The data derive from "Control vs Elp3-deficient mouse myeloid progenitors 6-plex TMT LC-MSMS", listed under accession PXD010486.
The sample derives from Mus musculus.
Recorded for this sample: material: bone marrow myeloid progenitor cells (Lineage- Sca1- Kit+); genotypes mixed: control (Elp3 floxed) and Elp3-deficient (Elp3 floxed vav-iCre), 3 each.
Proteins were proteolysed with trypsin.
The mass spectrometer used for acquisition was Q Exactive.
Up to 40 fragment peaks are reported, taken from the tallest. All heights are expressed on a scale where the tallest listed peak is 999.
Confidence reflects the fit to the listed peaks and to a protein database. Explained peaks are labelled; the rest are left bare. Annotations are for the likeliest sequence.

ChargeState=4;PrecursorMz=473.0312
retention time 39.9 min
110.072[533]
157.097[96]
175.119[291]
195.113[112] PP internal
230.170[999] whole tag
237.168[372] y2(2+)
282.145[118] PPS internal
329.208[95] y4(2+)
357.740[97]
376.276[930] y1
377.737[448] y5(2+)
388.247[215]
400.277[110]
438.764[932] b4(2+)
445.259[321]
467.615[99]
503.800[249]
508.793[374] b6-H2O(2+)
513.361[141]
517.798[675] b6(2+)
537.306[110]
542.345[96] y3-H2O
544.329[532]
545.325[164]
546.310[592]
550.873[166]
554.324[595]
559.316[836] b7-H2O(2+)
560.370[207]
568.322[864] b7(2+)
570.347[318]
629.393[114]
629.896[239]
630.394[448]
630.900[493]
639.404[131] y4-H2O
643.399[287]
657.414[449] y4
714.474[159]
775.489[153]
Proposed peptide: (+229.16)-SK(+229.16)SDASTPPSPK(+229.16), 99%
Formula: C74[13C]12H144N17[15N]3O26
Explained intensity: 52%
Bond coverage: 6 of 11
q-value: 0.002
Residues the ladder does not order: S1-D4, A5-S6, P9-S10